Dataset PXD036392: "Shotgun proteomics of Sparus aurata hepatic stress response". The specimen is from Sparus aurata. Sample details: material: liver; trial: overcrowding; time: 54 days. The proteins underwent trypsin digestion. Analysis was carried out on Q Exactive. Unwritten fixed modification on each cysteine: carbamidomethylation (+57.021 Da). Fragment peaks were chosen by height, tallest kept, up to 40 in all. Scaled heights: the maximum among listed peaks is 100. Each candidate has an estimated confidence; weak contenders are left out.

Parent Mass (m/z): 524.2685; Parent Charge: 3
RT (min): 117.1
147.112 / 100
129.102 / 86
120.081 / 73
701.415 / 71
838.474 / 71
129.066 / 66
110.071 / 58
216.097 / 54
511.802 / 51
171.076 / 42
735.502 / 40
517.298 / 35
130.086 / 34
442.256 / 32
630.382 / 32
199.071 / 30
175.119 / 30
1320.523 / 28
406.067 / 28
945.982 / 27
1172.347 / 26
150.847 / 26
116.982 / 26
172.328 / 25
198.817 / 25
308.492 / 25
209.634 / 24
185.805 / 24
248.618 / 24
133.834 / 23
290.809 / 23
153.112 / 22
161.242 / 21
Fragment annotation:
147.112	y1 +K
517.298	y5
630.382	y6 +L
701.415	y7 +A
838.474	y8 +H
511.802	y10(2+) +AL
216.097	b2 +TN
129.102	y1-H2O
130.086	y1-NH3
199.071	b2-NH3
110.071	imm H
Putative peptide: TNADM(ox)ALHALADALK
Reliability: 99%
Could also be: none close
Formula: C66H111N19O23S; Matched intensity: 48%; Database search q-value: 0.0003; Taxon: Sparus aurata; Precursor neutral mass: 1569.784 Da